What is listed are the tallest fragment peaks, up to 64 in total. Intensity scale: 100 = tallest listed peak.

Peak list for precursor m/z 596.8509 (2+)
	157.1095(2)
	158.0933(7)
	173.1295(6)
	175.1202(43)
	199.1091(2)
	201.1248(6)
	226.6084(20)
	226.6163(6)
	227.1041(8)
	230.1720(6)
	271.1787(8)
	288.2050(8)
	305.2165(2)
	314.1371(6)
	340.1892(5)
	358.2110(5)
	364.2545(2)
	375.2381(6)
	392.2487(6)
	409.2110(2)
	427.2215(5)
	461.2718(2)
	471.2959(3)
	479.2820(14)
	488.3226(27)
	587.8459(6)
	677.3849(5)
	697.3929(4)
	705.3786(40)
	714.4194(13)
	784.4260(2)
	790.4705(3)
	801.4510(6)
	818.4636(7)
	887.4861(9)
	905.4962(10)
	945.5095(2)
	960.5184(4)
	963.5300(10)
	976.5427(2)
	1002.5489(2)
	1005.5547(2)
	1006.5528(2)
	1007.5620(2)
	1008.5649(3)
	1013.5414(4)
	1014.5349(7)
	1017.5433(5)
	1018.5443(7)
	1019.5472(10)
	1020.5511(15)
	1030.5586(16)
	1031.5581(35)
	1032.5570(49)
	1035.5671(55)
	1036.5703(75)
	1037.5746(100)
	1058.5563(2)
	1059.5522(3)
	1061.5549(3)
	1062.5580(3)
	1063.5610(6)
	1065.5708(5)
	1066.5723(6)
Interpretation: [TMTpro]-SSPEISLR, probability 0.99
Modified residues: a TMTpro tag on the N-terminus
Chemical formula: C45[13C]7H90N12[15N]2O17
Monoisotopic mass: 1191.6784 Da
Precursor error: +7.4 ppm
Matched intensity: 34%
Bond coverage: 6 of 7
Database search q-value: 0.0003
Protein match: Bridge-like lipid transfer protein family member 3B (Bltp3b, A2RSJ4)
Position in protein: 1249-1256
Measured neutral mass: 1191.687 Da
Fragment ions: 157.11 y1-18; 158.09 y1-17; 175.12 y1; 271.18 y2-17; 288.21 y2; 305.22 whole tag; 314.14 internal SPE; 340.19 internal PEI; 358.21 y3-17; 364.25 a1; 375.24 y3; 392.25 b1; 427.22 internal SPEI; 461.27 b2-18; 471.30 y4-17; 479.28 b2; 488.32 y4; 587.85 precursor-18^2; 677.38 a4; 697.39 y6-17; 705.38 b4; 714.42 y6; 784.43 y7-17; 790.47 a5; 801.45 y7; 818.46 b5; 887.49 b6-18; 905.50 b6

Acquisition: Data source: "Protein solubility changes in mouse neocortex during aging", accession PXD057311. The analysed material came from Mus musculus. Digested with trypsin. Spectra from Orbitrap Exploris 480, fragmentation method HCD.